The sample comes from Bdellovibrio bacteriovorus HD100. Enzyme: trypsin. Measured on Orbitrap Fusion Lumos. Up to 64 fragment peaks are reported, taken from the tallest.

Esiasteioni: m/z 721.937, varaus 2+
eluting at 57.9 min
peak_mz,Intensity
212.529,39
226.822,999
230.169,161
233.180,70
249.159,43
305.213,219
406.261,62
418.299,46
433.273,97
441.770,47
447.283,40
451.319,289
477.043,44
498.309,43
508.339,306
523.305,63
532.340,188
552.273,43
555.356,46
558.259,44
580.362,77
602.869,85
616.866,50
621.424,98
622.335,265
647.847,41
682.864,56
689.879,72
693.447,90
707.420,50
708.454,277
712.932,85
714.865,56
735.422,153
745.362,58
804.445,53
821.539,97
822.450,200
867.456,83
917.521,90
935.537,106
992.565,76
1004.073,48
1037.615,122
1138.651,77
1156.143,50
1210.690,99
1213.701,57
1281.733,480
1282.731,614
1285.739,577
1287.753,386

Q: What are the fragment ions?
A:
451.319 → y1
508.339 → y2
621.424 → y3
708.454 → y4
821.539 → y5
1037.615 → y7
406.261 → b1
622.335 → b3
735.422 → b4
822.450 → b5
935.537 → b6
992.565 → b7
804.445 → b5-18
917.521 → b6-18
707.420 → a4
712.932 → parent-18^2
305.213 → tag ion

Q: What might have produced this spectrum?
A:
  [TMTpro]-TSELSLGK[TMTpro] (99%)

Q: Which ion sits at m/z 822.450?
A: Peak at m/z 822.450, assigned b5: the first 5 residues (TSELS), charge 1+.